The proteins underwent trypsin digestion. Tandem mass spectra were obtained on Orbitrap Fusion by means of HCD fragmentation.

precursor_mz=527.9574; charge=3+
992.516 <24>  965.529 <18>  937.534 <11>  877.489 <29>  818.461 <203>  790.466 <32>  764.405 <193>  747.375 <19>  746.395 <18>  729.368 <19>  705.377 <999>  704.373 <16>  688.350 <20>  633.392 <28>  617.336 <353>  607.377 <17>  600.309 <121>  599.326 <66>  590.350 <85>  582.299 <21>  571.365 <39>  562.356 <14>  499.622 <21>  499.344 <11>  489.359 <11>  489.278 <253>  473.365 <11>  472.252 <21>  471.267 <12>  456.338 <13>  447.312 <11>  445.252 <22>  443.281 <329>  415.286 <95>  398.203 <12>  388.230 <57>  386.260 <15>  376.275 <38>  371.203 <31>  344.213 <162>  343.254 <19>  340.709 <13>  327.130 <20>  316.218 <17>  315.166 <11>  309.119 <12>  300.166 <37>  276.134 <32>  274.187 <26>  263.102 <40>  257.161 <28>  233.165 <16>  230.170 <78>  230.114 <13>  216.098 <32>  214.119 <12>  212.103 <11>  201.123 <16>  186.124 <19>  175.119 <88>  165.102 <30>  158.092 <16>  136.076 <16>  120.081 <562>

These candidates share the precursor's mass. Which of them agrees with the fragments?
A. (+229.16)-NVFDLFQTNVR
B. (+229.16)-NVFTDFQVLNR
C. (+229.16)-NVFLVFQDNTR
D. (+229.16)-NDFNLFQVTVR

A, which is (+229.16)-NVFDLFQTNVR. b and y ions matched to peaks: 14 for A, 5 for B, 5 for C and 3 for D.

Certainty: confident
Matched peaks: 120.081 [imm F], 158.092 [y1-NH3], 175.119 [y1], 186.124 [int. NV-CO], 212.103 [int. QT-H2O], 214.119 [int. NV], 216.098 [int. TN], 230.114 [int. QT], 230.170 [tag ion], 257.161 [y2-NH3], 263.102 [int. FD], 274.187 [y2], 276.134 [int. FQ], 300.166 [y5-H2O 2+], 315.166 [int. TNV], 316.218 [a1], 344.213 [b1], 371.203 [y3-NH3], 388.230 [y3], 415.286 [a2], 443.281 [b2], 471.267 [y4-H2O], 472.252 [y4-NH3], 489.278 [y4], 562.356 [a3], 590.350 [b3], 599.326 [y5-H2O], 600.309 [y5-NH3], 617.336 [y5], 688.350 [b4-NH3], 705.377 [b4], 746.395 [y6-H2O], 747.375 [y6-NH3], 764.405 [y6], 790.466 [a5], 818.461 [b5], 877.489 [y7], 937.534 [a6], 965.529 [b6], 992.516 [y8]